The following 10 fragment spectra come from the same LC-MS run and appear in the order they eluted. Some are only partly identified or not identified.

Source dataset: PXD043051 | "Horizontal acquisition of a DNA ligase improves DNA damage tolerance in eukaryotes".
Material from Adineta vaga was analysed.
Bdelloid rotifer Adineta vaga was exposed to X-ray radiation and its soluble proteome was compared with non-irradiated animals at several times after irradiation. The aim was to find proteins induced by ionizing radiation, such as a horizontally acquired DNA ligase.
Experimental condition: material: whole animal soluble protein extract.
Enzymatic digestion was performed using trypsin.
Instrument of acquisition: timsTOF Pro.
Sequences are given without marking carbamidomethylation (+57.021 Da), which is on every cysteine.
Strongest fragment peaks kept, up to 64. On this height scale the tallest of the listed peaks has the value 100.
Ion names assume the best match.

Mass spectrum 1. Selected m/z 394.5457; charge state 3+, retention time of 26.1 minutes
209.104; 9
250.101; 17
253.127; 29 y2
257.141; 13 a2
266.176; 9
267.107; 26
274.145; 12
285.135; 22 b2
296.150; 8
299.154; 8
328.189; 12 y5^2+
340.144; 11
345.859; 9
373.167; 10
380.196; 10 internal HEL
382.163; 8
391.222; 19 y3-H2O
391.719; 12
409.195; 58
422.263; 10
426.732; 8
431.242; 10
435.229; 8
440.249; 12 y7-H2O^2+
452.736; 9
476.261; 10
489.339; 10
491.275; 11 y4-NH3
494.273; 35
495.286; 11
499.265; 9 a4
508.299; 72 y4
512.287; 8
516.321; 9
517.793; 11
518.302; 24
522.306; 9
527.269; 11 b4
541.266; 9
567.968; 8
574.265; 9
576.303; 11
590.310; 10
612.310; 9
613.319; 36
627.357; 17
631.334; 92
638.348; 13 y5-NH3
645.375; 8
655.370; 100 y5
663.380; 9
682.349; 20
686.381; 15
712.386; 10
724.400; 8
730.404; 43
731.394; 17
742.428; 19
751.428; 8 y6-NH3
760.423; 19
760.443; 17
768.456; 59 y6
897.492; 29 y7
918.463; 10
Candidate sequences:
1. FHELFVRPH 98%

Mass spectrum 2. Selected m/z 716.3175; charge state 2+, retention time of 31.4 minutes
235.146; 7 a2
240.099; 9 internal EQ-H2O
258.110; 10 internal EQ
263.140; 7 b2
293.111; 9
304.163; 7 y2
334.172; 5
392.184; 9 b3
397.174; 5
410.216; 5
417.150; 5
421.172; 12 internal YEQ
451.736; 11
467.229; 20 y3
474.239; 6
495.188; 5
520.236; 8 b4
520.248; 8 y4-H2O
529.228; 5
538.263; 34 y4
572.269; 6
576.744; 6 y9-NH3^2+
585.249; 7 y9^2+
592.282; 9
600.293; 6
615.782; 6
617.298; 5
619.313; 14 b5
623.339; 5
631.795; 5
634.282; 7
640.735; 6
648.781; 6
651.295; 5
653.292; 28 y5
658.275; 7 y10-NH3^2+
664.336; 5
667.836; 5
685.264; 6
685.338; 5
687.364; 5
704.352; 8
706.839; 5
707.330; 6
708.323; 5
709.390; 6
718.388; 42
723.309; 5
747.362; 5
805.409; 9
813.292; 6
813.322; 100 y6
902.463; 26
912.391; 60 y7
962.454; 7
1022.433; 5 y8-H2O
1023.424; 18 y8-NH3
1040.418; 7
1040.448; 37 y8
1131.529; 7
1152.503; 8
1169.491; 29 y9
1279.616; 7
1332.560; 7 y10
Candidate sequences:
1. VYEQVCDAYER 99%

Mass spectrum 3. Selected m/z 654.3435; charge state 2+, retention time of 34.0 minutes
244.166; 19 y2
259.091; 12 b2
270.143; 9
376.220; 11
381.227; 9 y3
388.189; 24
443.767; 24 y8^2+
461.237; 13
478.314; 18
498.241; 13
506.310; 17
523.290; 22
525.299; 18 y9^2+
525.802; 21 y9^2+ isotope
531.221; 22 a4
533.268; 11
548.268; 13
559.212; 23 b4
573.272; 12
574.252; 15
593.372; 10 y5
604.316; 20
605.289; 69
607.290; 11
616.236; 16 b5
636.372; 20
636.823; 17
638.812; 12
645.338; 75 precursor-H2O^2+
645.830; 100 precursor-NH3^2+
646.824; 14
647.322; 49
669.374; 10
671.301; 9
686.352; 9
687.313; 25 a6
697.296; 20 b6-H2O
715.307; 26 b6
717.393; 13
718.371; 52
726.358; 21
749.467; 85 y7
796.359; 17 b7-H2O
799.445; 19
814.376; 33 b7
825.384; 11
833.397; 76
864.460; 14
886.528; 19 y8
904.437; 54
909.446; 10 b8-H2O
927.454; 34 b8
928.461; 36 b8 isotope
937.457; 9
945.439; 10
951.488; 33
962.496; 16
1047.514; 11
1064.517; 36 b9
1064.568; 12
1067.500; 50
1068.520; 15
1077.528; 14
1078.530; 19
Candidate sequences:
1. EEYHGVVLHPK 99%

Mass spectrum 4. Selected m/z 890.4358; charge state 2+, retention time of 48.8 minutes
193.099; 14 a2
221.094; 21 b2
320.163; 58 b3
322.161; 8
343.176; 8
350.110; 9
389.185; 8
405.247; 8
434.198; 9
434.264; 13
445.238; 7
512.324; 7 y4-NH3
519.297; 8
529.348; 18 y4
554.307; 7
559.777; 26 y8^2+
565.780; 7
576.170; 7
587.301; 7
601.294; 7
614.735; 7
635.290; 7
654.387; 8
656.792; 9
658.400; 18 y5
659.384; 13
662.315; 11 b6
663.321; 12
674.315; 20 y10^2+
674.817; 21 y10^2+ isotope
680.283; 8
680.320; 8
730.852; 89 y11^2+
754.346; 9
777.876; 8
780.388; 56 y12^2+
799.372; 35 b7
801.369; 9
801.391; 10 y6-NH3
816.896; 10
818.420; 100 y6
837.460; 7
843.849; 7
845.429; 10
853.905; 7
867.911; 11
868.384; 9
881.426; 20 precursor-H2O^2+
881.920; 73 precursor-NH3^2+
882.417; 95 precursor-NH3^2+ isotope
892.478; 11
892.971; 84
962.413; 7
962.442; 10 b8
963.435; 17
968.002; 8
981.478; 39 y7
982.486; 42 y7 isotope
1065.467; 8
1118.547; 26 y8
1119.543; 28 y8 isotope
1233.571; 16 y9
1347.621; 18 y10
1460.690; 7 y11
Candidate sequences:
1. GYVLNDHYCEQIIR 99%

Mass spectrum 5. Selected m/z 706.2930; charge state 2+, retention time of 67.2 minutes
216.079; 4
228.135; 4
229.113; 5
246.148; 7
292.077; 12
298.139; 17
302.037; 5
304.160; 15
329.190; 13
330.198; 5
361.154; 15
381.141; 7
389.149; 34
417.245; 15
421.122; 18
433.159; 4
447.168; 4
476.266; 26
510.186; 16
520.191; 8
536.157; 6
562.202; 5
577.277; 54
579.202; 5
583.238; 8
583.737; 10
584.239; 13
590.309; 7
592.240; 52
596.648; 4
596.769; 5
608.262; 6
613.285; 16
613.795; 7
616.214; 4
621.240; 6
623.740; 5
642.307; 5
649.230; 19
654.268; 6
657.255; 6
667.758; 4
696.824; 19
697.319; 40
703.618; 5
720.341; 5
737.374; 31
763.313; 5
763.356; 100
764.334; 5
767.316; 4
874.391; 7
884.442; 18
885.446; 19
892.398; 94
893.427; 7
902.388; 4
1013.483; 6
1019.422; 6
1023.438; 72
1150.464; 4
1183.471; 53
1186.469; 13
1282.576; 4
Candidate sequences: not identified

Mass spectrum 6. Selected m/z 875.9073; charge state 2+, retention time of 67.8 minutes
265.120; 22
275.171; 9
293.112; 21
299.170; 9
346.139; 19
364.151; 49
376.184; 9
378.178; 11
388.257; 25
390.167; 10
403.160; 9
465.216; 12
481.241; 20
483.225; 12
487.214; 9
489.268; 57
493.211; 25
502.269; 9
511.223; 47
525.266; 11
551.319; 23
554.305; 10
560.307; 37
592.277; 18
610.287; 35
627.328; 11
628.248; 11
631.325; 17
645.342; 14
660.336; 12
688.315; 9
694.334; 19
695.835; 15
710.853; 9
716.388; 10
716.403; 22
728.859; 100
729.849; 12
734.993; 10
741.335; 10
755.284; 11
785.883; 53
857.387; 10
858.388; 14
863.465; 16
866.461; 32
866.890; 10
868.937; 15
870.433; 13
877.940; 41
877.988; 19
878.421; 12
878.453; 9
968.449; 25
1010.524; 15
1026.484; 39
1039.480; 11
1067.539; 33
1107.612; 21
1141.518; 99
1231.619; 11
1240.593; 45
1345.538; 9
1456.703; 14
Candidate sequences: no confident match

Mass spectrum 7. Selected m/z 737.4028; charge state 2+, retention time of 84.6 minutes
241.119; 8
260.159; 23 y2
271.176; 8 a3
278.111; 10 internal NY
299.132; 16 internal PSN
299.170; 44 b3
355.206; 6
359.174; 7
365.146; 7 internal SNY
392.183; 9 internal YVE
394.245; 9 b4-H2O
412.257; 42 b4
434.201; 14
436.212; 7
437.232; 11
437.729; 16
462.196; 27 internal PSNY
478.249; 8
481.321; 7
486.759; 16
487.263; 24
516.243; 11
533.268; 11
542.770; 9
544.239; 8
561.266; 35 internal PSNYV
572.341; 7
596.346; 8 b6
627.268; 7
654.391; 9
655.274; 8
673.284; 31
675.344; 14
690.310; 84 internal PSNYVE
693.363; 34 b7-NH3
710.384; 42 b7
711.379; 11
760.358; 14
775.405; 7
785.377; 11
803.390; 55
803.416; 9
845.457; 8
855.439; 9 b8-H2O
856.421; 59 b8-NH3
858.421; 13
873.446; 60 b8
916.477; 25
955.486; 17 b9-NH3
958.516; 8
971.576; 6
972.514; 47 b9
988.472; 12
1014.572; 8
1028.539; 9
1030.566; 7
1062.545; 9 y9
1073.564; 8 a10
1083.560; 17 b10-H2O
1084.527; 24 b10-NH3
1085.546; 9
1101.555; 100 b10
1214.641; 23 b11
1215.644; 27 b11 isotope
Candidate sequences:
1. QGLLPSNYVEIIQ 99%

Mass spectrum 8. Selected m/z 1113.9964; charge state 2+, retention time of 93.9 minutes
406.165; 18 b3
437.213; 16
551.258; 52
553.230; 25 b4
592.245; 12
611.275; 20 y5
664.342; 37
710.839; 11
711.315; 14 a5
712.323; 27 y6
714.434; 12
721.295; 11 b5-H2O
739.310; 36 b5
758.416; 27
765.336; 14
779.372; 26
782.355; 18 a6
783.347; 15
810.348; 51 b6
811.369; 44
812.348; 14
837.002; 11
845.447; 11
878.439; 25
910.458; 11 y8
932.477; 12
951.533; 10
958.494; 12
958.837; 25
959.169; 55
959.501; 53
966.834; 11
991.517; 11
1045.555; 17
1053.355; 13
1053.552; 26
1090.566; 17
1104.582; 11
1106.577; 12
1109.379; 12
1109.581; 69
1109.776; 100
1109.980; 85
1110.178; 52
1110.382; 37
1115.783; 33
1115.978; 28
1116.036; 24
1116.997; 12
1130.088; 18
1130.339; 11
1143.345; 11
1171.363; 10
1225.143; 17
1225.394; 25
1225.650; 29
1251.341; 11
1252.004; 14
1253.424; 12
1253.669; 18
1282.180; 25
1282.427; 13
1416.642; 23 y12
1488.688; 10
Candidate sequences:
1. EFEFWAPDMYVVTYTGDR as its M+1 isotope 70%

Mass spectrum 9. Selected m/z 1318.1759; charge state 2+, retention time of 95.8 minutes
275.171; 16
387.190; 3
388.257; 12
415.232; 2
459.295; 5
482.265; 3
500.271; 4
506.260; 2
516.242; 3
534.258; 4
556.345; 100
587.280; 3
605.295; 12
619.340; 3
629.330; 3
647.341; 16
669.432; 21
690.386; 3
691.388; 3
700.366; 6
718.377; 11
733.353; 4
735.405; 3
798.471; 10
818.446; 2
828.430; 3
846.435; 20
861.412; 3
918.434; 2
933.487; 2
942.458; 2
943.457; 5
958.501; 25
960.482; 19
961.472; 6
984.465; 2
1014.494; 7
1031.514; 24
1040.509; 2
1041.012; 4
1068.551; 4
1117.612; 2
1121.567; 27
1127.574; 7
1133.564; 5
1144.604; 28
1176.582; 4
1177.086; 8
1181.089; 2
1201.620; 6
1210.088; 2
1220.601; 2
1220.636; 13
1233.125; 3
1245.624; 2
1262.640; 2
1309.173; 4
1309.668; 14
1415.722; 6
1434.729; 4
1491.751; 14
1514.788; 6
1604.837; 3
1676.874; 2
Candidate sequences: unknown

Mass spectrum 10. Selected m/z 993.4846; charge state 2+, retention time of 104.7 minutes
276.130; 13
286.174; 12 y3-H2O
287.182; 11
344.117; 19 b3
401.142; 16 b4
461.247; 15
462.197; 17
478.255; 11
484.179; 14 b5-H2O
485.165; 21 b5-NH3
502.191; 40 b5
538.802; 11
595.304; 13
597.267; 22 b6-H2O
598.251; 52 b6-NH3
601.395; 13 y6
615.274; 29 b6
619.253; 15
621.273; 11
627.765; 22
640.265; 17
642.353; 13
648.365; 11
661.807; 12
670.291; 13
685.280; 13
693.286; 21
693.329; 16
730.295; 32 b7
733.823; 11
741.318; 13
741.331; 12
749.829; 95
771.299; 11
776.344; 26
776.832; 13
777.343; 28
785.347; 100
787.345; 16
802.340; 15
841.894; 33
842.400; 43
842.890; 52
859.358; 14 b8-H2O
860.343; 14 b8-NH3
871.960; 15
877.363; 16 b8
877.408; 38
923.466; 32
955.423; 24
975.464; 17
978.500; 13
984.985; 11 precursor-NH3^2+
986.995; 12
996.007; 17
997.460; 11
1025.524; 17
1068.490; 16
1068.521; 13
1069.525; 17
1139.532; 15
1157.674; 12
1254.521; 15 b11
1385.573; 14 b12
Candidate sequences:
1. DNNGTIDFTEFMLAIALT 90%